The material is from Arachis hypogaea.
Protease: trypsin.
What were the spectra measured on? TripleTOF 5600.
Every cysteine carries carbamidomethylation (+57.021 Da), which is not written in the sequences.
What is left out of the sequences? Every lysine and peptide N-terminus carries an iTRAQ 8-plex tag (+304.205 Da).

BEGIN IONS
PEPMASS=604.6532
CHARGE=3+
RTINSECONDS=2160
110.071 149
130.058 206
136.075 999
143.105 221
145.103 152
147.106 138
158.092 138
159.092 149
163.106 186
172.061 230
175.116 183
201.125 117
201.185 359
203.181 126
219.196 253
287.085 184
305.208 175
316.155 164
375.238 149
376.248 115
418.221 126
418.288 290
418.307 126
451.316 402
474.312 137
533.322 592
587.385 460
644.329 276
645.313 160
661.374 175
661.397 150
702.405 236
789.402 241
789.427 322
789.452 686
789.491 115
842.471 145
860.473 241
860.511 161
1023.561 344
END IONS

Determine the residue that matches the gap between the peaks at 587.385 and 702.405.
The residue mass of aspartate (D) is 115.027, which matches the gap of 115.020.

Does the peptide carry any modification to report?
None.

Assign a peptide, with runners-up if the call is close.
IDAGQYASDLVSLR, confident

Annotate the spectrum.
m/z 136.075: Imm-Y
m/z 158.092: y1-NH3
m/z 175.116: y1
m/z 375.238: y3
m/z 474.312: y4
m/z 533.322: b2
m/z 587.385: y5
m/z 661.374: b4
m/z 702.405: y6
m/z 789.452: b5
m/z 842.471: y8-H2O
m/z 860.473: y8
m/z 1023.561: b7

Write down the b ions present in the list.
b2, b4, b5 and b7.

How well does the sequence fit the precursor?
-19.5 ppm, based on a calculated m/z of 604.6650.

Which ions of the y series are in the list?
y1, y3, y4, y5, y6 and y8.